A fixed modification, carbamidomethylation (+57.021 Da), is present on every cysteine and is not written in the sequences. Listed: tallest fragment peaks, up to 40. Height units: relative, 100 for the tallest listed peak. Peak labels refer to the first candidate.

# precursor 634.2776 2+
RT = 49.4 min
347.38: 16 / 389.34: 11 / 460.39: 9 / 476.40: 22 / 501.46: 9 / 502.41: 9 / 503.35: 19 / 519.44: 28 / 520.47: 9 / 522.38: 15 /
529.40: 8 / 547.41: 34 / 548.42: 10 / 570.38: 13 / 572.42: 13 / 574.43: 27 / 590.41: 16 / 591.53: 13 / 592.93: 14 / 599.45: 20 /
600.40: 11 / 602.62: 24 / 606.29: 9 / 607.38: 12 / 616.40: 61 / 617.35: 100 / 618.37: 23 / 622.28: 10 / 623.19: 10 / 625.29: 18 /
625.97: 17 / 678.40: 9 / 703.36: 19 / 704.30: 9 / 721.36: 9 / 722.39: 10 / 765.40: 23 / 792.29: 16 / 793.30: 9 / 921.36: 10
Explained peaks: 547.41 [y5+]; 765.40 [y7+]; 476.40 [y4+]; 503.35 [b4+]; 703.36 [b6-H2O+]; 625.29 [prec-H2O++]; 347.38 [y3+]; 590.41 [b5+]; 522.38 [y9++]; 572.42 [b5-H2O+]; 548.42 [y5+ 13C]; 678.40 [y6+]; 704.30 [b6-H2O+ 13C]; 721.36 [b6+]; 529.40 [y5-H2O+]
Peptide call: [Gln->pyro-Glu]-QLMM[Oxidation]SMAEATR
Match probability: 65%
Alternatives: [Gln->pyro-Glu]-QLM[Oxidation]MSMAEATR (prob. 35%)
The site of the modification is ambiguous.
Neutral mass: 1266.541 Da

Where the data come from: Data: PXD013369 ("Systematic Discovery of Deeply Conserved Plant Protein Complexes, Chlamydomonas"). Derived from Chlamydomonas reinhardtii. Sample details: run type: fraction series; material: whole cells; fraction: 50. Peptides were produced with trypsin as the protease. The fragments were produced by CID. The fragment scans are low resolution (about ±0.5 m/z).